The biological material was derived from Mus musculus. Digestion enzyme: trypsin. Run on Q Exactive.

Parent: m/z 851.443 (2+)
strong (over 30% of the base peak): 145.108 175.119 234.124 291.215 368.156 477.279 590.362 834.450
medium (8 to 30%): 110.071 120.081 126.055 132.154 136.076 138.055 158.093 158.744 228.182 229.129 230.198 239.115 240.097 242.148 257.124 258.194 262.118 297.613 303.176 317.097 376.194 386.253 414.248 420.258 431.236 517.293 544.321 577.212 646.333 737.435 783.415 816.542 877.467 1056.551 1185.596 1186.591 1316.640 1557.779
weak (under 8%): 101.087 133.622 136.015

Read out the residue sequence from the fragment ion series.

The precursor ion at m/z 851.443 carries charge 2+, so its neutral mass is 1700.871 Da.

y series, C-terminal residue first, counted from water plus a proton (19.018):
y1 175.119: +156.101 = R
y2 303.176: +128.057 = Q
y3 431.236: +128.060 = Q
y4 544.321: +113.085 = L/I
y 1056.551: +512.230 = an unread stretch
y 1185.596: +129.045 = E
y 1316.640: +131.044 = M
From the last y ion to the whole peptide (MH+): 385.24 = a gap, perhaps L/I + Q, after taking off the terminal +144.10

b series (read from the N-terminus; start 1.007, a proton):
b1 258.194: +257.187 = L/I with the terminal +144.10
b2 386.253: +128.059 = Q
b3 517.293: +131.040 = M
b4 646.333: +129.040 = E

These steps get as far as (itraq4)-LQME<gap 512.230>LQQR, leaving the gaps open. Each L may be isoleucine.

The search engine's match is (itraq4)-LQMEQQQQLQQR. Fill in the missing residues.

- QQQQ: calculated 512.234, observed 512.230
The whole peptide comes to 1700.875 Da, against 1700.871 measured.

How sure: very strong, 99%
Assigned peaks: 175.119 is y1 | 145.108 is cleaved tag | 386.253 is b2 | 258.194 is b1 | 517.293 is b3 | 1186.591 is y9+i | 1056.551 is y8 | 646.333 is b4 | 230.198 is a1 | 1316.640 is y10 | 783.415 is y6-NH3 | 544.321 is y4 | 303.176 is y2 | 158.093 is y1-NH3 | 1185.596 is y9 | 431.236 is y3